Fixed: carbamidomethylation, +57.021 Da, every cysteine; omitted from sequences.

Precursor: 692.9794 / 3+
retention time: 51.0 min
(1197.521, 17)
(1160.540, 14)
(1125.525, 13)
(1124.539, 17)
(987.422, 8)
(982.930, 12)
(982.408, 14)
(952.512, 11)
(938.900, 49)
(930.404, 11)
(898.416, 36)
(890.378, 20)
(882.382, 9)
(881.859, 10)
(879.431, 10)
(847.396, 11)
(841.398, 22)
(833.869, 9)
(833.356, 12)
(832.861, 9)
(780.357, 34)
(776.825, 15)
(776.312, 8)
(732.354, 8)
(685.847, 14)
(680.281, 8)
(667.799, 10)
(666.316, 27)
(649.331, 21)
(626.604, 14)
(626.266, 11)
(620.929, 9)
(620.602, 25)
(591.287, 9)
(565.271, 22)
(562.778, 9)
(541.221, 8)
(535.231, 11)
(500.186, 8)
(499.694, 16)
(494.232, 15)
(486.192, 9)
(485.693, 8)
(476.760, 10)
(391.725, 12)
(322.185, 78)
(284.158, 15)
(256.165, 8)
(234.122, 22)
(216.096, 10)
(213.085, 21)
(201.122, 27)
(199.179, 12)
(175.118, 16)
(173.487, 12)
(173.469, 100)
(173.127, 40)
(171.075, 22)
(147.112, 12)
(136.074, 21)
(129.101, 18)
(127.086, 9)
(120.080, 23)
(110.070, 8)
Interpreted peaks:
ion	m/z
immonium H	110.070
immonium F	120.080
a(2)	173.127
y(1)	175.118
b(2)	201.122
y(2)	322.185
y(4)	494.232
y(5)	565.271
y(17)+++	626.266
y(17)+++ isotope	626.604
y(6)	666.316
y(12)++	667.799
int(PDLCGH)	680.281
y(14)++	776.312
y(7)	780.357
y(15)++	832.861
y(15)++ isotope	833.356
y(8)	879.431
y(16)-NH3++	881.859
y(16)++	890.378
y(17)++	938.900
y(18)++	982.408
y(11)	1197.521
Best hit: ISPDLCGHGTCVNTAGDFR, secure
Mods: only the fixed ones
Bonds covered: 14 of 18
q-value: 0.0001
Source protein: Fibrillin-1 (ROHU_027527, A0A498M6Z5)
Protein positions: 1007-1025
Species: Labeo rohita
Neutral mass: 2075.916 Da
Order taken from the database: C6-G7, G9-C11, G16-D17

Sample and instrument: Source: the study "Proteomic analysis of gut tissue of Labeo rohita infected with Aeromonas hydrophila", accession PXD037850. The sample was taken from Labeo rohita. Experimental condition: material: intestine tissue; treatment: vehicle (PBS injection); time: 48 hours post infection. Peptides were generated by digestion with trypsin. Mass spectrometer: Orbitrap Fusion. Fragmentation method: HCD.